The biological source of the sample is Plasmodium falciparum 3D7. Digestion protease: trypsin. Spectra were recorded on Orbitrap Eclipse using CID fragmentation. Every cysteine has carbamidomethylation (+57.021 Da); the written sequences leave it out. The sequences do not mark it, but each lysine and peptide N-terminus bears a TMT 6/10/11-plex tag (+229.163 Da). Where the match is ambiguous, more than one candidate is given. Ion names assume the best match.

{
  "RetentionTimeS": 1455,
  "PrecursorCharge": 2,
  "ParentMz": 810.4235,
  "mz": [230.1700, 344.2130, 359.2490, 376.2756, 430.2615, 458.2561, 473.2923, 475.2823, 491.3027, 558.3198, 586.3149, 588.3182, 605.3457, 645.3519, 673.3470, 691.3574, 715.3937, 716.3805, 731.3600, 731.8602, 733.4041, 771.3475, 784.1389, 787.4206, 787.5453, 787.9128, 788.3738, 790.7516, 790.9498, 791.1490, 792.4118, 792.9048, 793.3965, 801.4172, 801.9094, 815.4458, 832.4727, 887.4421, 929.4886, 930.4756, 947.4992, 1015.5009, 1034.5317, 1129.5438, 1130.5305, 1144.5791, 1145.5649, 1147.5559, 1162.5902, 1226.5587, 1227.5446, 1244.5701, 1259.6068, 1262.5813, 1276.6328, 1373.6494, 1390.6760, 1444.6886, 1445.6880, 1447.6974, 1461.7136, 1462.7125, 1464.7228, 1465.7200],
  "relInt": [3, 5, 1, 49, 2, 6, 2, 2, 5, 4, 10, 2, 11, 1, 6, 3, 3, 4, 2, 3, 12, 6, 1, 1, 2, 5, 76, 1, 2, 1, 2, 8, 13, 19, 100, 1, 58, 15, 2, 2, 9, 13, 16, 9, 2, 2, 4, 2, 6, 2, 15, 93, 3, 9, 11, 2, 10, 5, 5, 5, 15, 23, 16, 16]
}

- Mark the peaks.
  376.2756 y1 +K, 491.3027 y2 +D, 605.3457 y3 +N, 733.4041 y4 +Q, 832.4727 y5 +V, 947.4992 y6 +D, 1034.5317 y7 +S, 1162.5902 y8 +Q, 1276.6328 y9 +N, 344.2130 b1 +N, 458.2561 b2 +N, 586.3149 b3 +Q, 673.3470 b4 +S, 788.3738 b5 +D, 887.4421 b6 +V, 1015.5009 b7 +Q, 1129.5438 b8 +N, 1244.5701 b9 +D, 359.2490 y1-NH3, 473.2923 y2-H2O, 588.3182 y3-NH3, 715.3937 y4-H2O, 716.3805 y4-NH3, 815.4458 y5-NH3, 929.4886 y6-H2O, 930.4756 y6-NH3, 1144.5791 y8-H2O, 1145.5649 y8-NH3, 1259.6068 y9-NH3, 771.3475 b5-NH3, 1226.5587 b9-H2O, 1227.5446 b9-NH3, 430.2615 a2, 558.3198 a3, 645.3519 a4, 801.4172 prec-H2O++, 801.9094 prec-NH3++, 230.1700 whole tag

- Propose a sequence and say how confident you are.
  {"NNQSDVQNDK": 0.99}

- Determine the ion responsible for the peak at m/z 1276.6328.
  m/z 1276.6328 is y9: the last 9 residues (NQSDVQNDK), charge 1+.

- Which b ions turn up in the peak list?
  b1, b2, b3, b4, b5, b6, b7, b8 and b9.